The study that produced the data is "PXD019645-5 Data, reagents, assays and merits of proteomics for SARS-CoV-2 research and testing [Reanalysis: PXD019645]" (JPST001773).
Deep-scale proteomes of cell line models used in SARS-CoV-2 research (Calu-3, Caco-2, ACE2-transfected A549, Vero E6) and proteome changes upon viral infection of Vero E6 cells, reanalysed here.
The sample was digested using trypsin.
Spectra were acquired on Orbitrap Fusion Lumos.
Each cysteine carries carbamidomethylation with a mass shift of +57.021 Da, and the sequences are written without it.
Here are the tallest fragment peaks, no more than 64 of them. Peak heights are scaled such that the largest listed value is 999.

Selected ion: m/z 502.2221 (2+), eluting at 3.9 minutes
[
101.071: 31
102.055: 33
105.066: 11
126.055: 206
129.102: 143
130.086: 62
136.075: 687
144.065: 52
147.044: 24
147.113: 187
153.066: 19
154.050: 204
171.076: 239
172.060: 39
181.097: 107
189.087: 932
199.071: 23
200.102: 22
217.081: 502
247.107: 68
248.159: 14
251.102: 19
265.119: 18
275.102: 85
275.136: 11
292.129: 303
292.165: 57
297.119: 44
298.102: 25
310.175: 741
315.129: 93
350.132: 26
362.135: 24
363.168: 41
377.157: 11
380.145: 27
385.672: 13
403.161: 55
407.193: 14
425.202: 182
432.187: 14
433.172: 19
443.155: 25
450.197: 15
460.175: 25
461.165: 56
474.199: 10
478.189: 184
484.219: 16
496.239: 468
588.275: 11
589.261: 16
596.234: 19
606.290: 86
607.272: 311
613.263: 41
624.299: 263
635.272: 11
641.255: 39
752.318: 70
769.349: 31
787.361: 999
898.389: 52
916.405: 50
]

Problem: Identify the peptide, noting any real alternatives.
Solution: SEYQADYK
Chance of being right: 99%

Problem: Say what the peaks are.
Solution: 787.361 y6, 189.087 a2, 310.175 y2, 136.075 immonium Y, 217.081 b2, 496.239 y4, 607.272 y5-NH3, 292.129 int YQ, 624.299 y5, 147.113 y1, 478.189 int YQAD, 425.202 y3, 129.102 y1-H2O, 315.129 int QAD, 606.290 y5-H2O, 130.086 y1-NH3, 292.165 y2-H2O, 898.389 y7-H2O, 916.405 y7, 363.168 int YQA, 102.055 immonium E, 101.071 immonium Q, 769.349 y6-H2O, 380.145 b3, 350.132 int ADY, 362.135 b3-H2O, 199.071 b2-H2O, 200.102 int QA, 407.193 y3-H2O, 385.672 y6-NH3++